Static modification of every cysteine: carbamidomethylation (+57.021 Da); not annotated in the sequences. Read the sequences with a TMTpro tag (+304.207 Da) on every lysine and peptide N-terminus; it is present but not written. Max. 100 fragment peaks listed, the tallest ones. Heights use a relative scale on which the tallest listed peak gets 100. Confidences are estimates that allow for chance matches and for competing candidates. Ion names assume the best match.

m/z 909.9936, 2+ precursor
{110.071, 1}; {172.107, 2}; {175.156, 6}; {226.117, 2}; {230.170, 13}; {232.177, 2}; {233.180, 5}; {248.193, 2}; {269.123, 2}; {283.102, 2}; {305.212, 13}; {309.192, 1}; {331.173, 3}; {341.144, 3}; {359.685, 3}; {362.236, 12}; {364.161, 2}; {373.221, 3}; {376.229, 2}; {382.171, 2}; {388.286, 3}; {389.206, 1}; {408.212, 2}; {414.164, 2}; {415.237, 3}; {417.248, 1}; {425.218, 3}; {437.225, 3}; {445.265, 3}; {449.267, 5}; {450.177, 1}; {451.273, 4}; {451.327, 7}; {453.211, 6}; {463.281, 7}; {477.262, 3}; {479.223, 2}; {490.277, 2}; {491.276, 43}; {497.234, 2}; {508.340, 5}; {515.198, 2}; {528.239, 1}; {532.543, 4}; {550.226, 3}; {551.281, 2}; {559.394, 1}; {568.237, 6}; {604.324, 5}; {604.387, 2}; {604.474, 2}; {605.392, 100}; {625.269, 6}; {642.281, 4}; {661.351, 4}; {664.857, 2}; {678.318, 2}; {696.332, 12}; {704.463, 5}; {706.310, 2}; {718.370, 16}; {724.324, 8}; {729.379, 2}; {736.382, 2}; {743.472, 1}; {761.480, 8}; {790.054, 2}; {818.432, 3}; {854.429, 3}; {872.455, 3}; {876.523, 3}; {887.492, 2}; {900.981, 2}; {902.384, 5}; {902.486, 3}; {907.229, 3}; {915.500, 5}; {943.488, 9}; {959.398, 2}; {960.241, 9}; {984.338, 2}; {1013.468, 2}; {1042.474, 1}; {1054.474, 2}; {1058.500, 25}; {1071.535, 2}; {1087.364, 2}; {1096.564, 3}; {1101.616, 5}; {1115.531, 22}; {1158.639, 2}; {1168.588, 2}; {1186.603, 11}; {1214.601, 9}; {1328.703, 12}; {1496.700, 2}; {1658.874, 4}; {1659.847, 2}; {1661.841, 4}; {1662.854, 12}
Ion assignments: 451.327 (y1 +K), 508.340 (y2 +G), 605.392 (y3 +P), 704.463 (y4 +V), 761.480 (y5 +G), 876.523 (y6 +D), 1101.616 (y9 +PGA), 1158.639 (y10 +G), 1328.703 (y12 +P[Oxidation]G), 664.857 (y12++), 729.379 (y13++ +E), 362.236 (b1 +G), 491.276 (b2 +E), 604.324 (b3 +P[Oxidation]), 661.351 (b4 +G), 718.370 (b5 +G), 872.455 (b7 +PG), 943.488 (b8 +A), 1058.500 (b9 +D), 1115.531 (b10 +G), 1214.601 (b11 +V), 854.429 (b7-H2O), 463.281 (a2), 1186.603 (a11), 900.981 (precursor-H2O++), 226.117 (int. PGA), 269.123 (int. GGPG), 341.144 (int. PGAD), 382.171 (int. P[Oxidation]GGPG), 453.211 (int. P[Oxidation]GGPGA), 497.234 (int. PGADGV), 305.212 (tag ion)
Candidates, best first:
1. GEP[Oxidation]GGPGADGVPGK | very likely, 90%
PTMs: oxidation on P3; Molecular formula: C66[13C]14H129N17[15N]4O26; Calculated mass: 1817.9769 Da; Intensity explained: 62%; Backbone bonds with an ion: 12 of 13; Protein match: Collagen alpha-1(III) chain (COL3A1, P02461); Location: 744-757; Species: Homo sapiens; Measured neutral mass: 1817.973 Da

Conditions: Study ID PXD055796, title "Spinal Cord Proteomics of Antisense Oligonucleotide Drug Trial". The sample was prepared from Homo sapiens. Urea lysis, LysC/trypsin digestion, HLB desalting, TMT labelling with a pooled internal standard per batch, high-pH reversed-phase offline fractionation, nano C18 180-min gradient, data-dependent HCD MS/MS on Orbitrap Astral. Recorded for this sample: run type: fraction series; material: spinal cord tissue; extract: high-pH reversed-phase peptide fraction; fraction: 60. Cleavage enzyme: trypsin. Fragmentation was carried out by HCD, with Orbitrap Astral as the instrument.